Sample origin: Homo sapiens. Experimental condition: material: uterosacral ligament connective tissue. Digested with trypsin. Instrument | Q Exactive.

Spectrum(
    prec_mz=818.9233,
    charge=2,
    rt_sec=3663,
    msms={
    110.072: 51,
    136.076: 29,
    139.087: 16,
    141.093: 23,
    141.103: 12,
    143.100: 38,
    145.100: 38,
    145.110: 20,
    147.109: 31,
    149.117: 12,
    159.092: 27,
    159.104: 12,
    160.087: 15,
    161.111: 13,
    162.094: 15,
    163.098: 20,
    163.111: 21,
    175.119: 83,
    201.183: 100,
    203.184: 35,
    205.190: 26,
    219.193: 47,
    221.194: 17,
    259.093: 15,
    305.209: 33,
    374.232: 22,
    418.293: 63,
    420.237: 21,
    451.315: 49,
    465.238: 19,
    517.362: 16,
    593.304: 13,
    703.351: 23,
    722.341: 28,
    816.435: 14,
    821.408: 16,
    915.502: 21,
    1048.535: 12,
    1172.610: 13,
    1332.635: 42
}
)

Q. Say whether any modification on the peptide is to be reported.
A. Yes, modified as follows: an iTRAQ 8-plex tag on the N-terminus and carbamidomethylation on C1.

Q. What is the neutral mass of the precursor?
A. With 1.00728 as the proton mass, (m/z − 1.00728) × 2 = 1635.832 Da.

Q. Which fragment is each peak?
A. 159.092 [Imm-W], 175.119 [y1], 465.238 [b1], 593.304 [b2], 703.351 [y5], 722.341 [b3], 816.435 [y6], 821.408 [b4], 915.502 [y7], 1048.535 [b6], 1172.610 [y9]

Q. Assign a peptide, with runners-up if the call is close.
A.
- [+304.2054]-C[+57.0215]QEVINWLDR	confident, 99%